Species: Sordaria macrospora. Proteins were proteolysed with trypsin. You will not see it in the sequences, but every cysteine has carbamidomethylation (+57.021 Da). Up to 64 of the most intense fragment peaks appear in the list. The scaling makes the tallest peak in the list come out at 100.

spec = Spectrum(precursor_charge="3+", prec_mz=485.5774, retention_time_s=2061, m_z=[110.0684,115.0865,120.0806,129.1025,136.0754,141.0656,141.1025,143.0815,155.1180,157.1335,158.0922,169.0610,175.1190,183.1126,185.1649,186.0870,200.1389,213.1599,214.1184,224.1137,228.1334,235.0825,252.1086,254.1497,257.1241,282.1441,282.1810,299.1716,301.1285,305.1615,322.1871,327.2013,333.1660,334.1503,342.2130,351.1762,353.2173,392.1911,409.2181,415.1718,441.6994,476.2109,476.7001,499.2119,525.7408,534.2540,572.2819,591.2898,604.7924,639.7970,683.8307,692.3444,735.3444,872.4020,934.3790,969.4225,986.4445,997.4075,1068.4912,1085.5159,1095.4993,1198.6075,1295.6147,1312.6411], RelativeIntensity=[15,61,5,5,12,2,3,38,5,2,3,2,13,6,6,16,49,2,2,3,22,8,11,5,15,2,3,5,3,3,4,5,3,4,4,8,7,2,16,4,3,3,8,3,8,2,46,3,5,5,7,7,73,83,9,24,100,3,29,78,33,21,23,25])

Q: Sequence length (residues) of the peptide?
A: 12 amino acid residues.

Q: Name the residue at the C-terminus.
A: R, that is, arginine.

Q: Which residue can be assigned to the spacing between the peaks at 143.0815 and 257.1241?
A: The gap amounts to 114.0426; the matching residue is asparagine (N) at residue mass 114.0429.

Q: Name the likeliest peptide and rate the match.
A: AANIVNHYYSFR
Confidence in the match: very high, 99%

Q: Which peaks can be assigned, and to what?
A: {"a2+": 115.0865, "immonium F": 120.0806, "immonium Y": 136.0754, "b2+": 143.0815, "y1-NH3+": 158.0922, "y1+": 175.1190, "int(IV-CO)": 185.1649, "int(AN)": 186.0870, "int(NI-CO)": 200.1389, "int(IV)": 213.1599, "int(VN)": 214.1184, "int(NH-CO)": 224.1137, "int(NI)": 228.1334, "int(NH)": 252.1086, "b3+": 257.1241, "int(ANI)": 299.1716, "int(HY)": 301.1285, "y2-NH3+": 305.1615, "y2+": 322.1871, "int(NIV)": 327.2013, "int(VNH)": 351.1762, "y3-NH3+": 392.1911, "y3+": 409.2181, "int(NHY)": 415.1718, "y8-H2O++": 534.2540, "y4+": 572.2819, "y9-NH3++": 591.2898, "y11-NH3++": 683.8307, "y11++": 692.3444, "y5+": 735.3444, "y6+": 872.4020, "y7-NH3+": 969.4225, "y7+": 986.4445, "y8-NH3+": 1068.4912, "y8+": 1085.5159, "y9+": 1198.6075, "y10-NH3+": 1295.6147, "y10+": 1312.6411}

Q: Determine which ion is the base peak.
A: The peak at m/z 986.4445 is y7+: the last 7 residues (NHYYSFR), charge 1+.

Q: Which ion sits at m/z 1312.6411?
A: The identity of the m/z 1312.6411 peak is y10+: the last 10 residues (NIVNHYYSFR), charge 1+.